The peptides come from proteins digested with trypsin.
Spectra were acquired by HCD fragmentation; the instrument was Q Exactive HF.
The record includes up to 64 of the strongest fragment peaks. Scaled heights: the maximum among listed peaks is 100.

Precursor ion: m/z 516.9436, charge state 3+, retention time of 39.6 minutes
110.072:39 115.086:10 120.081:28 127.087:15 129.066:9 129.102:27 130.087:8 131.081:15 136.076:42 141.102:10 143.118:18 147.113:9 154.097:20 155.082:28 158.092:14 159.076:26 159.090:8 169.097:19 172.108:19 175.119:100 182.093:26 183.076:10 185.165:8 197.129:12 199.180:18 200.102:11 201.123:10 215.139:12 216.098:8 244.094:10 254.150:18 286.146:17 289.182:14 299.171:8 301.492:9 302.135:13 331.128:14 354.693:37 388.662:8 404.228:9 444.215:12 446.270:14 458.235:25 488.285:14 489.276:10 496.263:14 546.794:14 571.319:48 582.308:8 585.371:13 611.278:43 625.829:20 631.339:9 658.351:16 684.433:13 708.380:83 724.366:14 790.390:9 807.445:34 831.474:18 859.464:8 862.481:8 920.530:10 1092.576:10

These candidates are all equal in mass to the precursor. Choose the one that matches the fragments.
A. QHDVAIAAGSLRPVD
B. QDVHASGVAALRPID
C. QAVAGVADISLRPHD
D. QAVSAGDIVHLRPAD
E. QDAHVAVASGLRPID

Result: D, QAVSAGDIVHLRPAD.

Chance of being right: 99%
Peak assignments:
302.135  y3+
458.235  y4+
571.319  y5+
708.380  y6+
354.693  y6++
807.445  y7+
404.228  y7++
920.530  y8+
1092.576  y10+
546.794  y10++
582.308  y11++
625.829  y12++
200.102  b2+
299.171  b3+
182.093  b2-H2O+
183.076  b2-NH3+
611.278  b7-H2O+
724.366  b8-H2O+
172.108  a2+
216.098  int(SAG)
244.094  int(AGD)
110.072  imm H